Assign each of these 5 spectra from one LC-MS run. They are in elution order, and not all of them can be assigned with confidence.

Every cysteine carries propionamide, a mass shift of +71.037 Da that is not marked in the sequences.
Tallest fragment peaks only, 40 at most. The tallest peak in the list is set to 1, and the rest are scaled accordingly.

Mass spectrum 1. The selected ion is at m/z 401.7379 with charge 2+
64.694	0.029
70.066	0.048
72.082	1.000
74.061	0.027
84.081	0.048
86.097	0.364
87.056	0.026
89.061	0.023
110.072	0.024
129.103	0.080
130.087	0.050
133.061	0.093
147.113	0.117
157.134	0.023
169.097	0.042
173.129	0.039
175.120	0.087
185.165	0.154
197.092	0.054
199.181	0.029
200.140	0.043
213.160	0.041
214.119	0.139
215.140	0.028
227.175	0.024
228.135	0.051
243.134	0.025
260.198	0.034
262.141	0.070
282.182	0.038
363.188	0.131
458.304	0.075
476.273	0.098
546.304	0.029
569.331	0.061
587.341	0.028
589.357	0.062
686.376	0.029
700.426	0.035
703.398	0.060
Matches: {"VNILTDK": "very strong, 99%"}
Explained intensity: 73%
Protein match: Spectrin alpha chain, erythrocytic 1 (SPTA1, P02549)
Order not shown by the fragments: none
Peak labels:
- 72.082: imm. V
- 74.061: imm. T
- 84.081: imm. K-NH3
- 86.097: imm. L/I
- 87.056: imm. N
- 129.103: y1-H2O
- 130.087: y1-NH3
- 147.113: y1
- 197.092: b2-NH3
- 199.181: internal-IL-CO
- 200.140: internal-NI-CO
- 214.119: b2
- 215.140: internal-LT
- 227.175: internal-IL
- 228.135: internal-NI
- 262.141: y2
- 363.188: y3
- 476.273: y4
- 589.357: y5
- 686.376: y6-NH3
- 703.398: y6

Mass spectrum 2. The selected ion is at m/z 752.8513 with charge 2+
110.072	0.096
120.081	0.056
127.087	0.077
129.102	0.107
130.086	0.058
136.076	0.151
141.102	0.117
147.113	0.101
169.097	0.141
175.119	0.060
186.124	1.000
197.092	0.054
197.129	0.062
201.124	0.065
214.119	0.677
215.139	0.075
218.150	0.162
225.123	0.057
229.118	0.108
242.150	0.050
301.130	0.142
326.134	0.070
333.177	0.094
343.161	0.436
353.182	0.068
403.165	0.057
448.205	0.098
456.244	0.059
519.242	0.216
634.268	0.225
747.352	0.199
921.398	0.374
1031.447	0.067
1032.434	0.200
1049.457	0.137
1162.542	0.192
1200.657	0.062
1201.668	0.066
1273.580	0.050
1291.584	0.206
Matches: {"NVELQCLDADDAK": "very strong, 99%"}
Explained intensity: 80%
Protein match: Band 3 anion transport protein (SLC4A1, P02730)
Order not shown by the fragments: N1-V2
Peak labels:
- 129.102: y1-H2O
- 130.086: y1-NH3
- 147.113: y1
- 186.124: a2
- 197.092: b2-NH3
- 201.124: y2-NH3
- 214.119: b2
- 218.150: y2
- 229.118: internal-VE
- 242.150: internal-LQ
- 326.134: b3-NH3
- 333.177: y3
- 343.161: b3
- 403.165: internal-CLD
- 448.205: y4
- 456.244: b4
- 519.242: y5
- 634.268: y6
- 747.352: y7
- 921.398: y8
- 1031.447: y9-H2O
- 1032.434: y9-NH3
- 1049.457: y9
- 1162.542: y10
- 1273.580: y11-H2O
- 1291.584: y11

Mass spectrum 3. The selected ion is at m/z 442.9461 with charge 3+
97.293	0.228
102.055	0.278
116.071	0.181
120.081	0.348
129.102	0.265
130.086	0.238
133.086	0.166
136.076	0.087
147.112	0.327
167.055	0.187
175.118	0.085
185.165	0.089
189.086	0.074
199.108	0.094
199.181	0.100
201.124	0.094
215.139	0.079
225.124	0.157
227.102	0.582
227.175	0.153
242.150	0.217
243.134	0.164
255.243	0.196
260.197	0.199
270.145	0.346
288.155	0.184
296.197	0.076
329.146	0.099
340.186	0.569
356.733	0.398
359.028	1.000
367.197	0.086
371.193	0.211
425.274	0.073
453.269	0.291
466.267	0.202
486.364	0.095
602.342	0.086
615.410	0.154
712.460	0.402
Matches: {"STVLTIPEIIIK": "very strong, 99%"}
Explained intensity: 44%
Protein match: Coagulation factor XIII A chain (F13A1, P00488)
Order not shown by the fragments: S1-T2, L4-I6
Peak labels:
- 102.055: imm. E
- 129.102: y1-H2O
- 130.086: y1-NH3
- 147.112: y1
- 189.086: b2
- 260.197: y2
- 270.145: b3-H2O
- 288.155: b3
- 340.186: internal-IPE
- 356.733: y6++
- 425.274: internal-LTIP
- 453.269: internal-IPEI
- 486.364: y4
- 615.410: y5
- 712.460: y6

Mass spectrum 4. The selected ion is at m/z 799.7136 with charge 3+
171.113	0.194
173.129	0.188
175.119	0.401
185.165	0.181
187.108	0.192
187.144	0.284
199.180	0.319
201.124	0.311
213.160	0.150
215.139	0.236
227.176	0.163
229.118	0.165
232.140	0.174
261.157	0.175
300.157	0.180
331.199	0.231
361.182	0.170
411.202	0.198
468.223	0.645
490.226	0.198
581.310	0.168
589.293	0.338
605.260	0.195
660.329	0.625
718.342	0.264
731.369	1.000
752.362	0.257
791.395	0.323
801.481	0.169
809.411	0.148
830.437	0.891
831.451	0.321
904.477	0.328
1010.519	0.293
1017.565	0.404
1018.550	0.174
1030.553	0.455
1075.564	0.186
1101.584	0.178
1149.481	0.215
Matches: {"SAAEM(ox)VLSDDNFASIVAAVEEGR": "very strong, 99%"}
Explained intensity: 55%
Protein match: Sarcoplasmic/endoplasmic reticulum calcium ATPase 3 (ATP2A3, Q93084)
Order not shown by the fragments: S1-V6, S8-N11, S14-I15
Peak labels:
- 171.113: internal-VA
- 173.129: internal-LS-CO
- 175.119: y1
- 185.165: internal-VL-CO
- 201.124: internal-LS
- 213.160: internal-VL
- 229.118: internal-VE
- 232.140: y2
- 300.157: internal-AVE
- 361.182: y3
- 490.226: y4
- 589.293: y5
- 605.260: b6
- 660.329: y6
- 718.342: b7
- 731.369: y7
- 830.437: y8
- 1030.553: y10
- 1101.584: y11
- 1149.481: b11

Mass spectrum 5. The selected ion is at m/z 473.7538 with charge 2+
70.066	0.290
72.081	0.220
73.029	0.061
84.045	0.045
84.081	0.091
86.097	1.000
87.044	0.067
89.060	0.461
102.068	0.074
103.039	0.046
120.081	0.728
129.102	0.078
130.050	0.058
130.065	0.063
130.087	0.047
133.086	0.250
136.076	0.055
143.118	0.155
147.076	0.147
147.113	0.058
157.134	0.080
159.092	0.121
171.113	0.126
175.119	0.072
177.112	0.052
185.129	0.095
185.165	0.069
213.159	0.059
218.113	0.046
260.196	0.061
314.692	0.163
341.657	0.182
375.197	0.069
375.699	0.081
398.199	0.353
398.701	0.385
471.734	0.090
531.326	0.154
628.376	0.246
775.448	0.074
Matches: no peptide assigned

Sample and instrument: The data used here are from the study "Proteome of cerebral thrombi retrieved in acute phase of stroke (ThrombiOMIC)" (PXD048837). Derived from Homo sapiens. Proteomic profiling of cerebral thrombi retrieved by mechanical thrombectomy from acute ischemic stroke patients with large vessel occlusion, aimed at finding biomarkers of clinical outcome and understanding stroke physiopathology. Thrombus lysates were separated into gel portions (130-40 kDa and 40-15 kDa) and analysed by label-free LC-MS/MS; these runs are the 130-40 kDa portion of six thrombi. The sample: material: cerebral thrombus; clinical group: acute ischemic stroke with large vessel occlusion; treatment: mechanical thrombectomy; extract: gel portion 130-40 kDa, in-gel tryptic digest. Digestion was done with trypsin. Spectra from Q Exactive, fragmentation method HCD.